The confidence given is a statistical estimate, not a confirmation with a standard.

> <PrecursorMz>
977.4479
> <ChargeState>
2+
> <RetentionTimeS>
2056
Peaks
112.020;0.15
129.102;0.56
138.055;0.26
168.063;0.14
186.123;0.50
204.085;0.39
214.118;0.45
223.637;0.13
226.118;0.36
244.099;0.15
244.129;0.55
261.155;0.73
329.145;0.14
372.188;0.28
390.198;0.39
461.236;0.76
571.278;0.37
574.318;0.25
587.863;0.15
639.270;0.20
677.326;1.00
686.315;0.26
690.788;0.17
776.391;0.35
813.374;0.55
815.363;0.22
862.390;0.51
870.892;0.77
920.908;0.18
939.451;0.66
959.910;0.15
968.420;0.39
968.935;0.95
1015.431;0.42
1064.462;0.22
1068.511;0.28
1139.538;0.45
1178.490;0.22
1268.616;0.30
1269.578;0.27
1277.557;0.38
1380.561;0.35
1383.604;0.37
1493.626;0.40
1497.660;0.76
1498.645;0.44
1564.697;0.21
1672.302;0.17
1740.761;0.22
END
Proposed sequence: NVDKNDEAEYVCIAENK
How sure: 99%
Alternatives: n/a
Error: +1.4 ppm
Cleavages seen: 14 of 16
Order not fixed by the main ion series: N1-V2, N16-K17
Assignments:
y1-H2O: 129.102
a2: 186.123
b2: 214.118
y2-NH3: 244.129
y2: 261.155
b3: 329.145
y3-H2O: 372.188
y3: 390.198
y4: 461.236
b5: 571.278
y5: 574.318
y6: 677.326
b6: 686.315
b12^2: 690.788
y7: 776.391
y14^2: 813.374
b7: 815.363
y15-NH3^2: 862.390
y15^2: 870.892
y8: 939.451
prec-NH3^2: 968.935
b9: 1015.431
y9: 1068.511
y10: 1139.538
b10: 1178.490
b11: 1277.557
b12: 1380.561
y12: 1383.604
y13: 1497.660
b14: 1564.697
y15: 1740.761

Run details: The sample derives from Mus musculus. The sample: material: primary myoblasts; genotype: floxed control (Tnf flox); time: 2 days differentiation; extract: cytoplasmic protein fraction. Digested with trypsin. Run on Orbitrap Exploris 480, fragmented with HCD.